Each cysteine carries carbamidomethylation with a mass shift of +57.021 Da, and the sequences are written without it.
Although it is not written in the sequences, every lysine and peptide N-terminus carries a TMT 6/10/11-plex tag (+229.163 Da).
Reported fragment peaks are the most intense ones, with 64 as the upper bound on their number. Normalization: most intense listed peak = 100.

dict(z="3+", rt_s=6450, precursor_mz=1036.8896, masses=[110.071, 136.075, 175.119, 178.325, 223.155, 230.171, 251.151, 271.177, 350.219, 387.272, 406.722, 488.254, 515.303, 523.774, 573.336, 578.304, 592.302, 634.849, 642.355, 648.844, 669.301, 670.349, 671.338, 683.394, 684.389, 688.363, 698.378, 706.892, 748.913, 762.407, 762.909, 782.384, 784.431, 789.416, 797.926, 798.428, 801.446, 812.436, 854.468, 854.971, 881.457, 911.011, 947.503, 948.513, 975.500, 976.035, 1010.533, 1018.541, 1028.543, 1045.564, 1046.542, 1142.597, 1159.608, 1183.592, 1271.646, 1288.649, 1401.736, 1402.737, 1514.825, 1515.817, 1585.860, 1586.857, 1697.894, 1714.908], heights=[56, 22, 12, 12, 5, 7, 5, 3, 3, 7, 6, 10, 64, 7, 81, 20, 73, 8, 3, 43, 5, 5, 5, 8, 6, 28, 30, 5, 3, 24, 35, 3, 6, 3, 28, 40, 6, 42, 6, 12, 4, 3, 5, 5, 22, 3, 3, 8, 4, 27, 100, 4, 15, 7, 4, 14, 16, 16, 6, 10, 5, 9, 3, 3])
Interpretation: LGDPAEYAHLVQAIIENPFLN[+0.9840]GEVIR, probability 0.99
Molecular formula: C139[13C]4H223N34[15N]O42
Intensity explained: 88%
Backbone bonds with an ion: 20 of 25
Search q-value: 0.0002
Precursor neutral mass: 3107.647 Da
Order taken from the database: L1-D3, P4-A5, G22-E23, V24-I25
Fragment annotation: 110.071 (imm H); 136.075 (imm Y); 175.119 (y1+); 223.155 (int HL-CO); 230.171 (intact tag); 251.151 (int HL); 271.177 (y2-NH3+); 350.219 (int HLV); 387.272 (y3+); 515.303 (b3+); 573.336 (y5+); 592.302 (b9++); 648.844 (b10++); 669.301 (int PAEYAH); 670.349 (y6-H2O+); 671.338 (y6-NH3+); 683.394 (b5+); 688.363 (y6+); 698.378 (b11++); 748.913 (y13-H2O++); 762.407 (b12++); 762.909 (b12++ iso1); 789.416 (b13-NH3++); 797.926 (b13++); 798.428 (b13++ iso1); 801.446 (y7+); 812.436 (b6+); 854.468 (b14++); 854.971 (b14++ iso1); 911.011 (b15++); 947.503 (a7+); 948.513 (y8+); 975.500 (b7+); 1018.541 (a8+); 1045.564 (y9+); 1046.542 (b8+); 1159.608 (y10+); 1183.592 (b9+); 1288.649 (y11+); 1401.736 (y12+); 1402.737 (y12+ iso1); 1514.825 (y13+); 1515.817 (y13+ iso1); 1585.860 (y14+)

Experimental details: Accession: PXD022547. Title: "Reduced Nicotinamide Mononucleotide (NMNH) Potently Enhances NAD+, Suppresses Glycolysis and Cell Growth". Sample from Homo sapiens. Sample details: material: cultured cells. enzyme=trypsin. Fragmentation: HCD; instrument: Orbitrap Fusion Lumos.